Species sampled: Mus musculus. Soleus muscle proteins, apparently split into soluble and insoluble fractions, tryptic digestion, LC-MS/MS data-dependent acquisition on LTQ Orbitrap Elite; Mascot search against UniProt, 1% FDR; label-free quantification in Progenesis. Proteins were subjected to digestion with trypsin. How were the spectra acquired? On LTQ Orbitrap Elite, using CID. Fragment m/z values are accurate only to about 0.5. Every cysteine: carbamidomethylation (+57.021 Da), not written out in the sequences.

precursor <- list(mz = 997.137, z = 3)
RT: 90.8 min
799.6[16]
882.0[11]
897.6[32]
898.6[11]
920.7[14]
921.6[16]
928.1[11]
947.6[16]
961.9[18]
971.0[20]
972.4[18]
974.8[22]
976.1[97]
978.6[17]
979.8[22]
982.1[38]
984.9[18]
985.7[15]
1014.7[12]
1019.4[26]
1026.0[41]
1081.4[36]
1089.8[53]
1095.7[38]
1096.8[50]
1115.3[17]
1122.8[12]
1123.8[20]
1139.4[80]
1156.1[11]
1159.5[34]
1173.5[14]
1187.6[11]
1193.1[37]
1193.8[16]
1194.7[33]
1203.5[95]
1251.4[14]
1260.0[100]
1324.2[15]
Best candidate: NDLQLQVQSEADSLADAEERCDQ(deam)LIK
Posterior probability: 0.35
Alternatives: NDLQLQVQ(deam)SEADSLADAEERCDQLIK (confidence 0.30); NDLQLQ(deam)VQSEADSLADAEERCDQLIK (confidence 0.05); anything else (confidence 0.30)
Same sequence; the site is what is uncertain.
Matched peaks under the best match: 1026.0 = y(18) 2+, 1089.8 = y(19) 2+, 1139.4 = y(20) 2+, 1203.5 = y(21) 2+, 1260.0 = y(22) 2+, 1324.2 = y(23) 2+, 1173.5 = y(9)-H2O